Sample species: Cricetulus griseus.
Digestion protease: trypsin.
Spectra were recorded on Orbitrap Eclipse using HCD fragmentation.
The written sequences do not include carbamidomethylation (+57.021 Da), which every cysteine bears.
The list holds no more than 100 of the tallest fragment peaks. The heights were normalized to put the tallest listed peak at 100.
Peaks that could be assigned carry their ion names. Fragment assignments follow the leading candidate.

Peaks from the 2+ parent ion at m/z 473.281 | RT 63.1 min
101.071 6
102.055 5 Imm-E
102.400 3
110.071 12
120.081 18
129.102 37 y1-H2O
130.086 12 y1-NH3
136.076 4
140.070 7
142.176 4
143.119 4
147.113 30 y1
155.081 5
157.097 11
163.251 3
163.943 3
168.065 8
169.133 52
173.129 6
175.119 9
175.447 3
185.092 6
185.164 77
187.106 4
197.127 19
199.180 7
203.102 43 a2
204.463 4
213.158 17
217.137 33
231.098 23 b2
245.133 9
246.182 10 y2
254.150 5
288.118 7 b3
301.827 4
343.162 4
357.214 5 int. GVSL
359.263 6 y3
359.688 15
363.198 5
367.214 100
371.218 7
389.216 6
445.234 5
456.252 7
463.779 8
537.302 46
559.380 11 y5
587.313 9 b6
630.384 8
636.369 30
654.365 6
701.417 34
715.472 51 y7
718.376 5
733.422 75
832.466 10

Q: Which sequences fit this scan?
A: {"TEGVSLLVK": "near certain, 99%"}

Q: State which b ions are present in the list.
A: b2, b3 and b6.

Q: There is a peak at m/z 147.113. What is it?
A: m/z 147.113 is identified as y1, representing the last residue (K), charge 1+.

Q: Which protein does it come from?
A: Large ribosomal subunit protein uL30 (Rpl7l1, G3HR61), residues 96 to 104.

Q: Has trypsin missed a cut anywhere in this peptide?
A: No missed cleavages.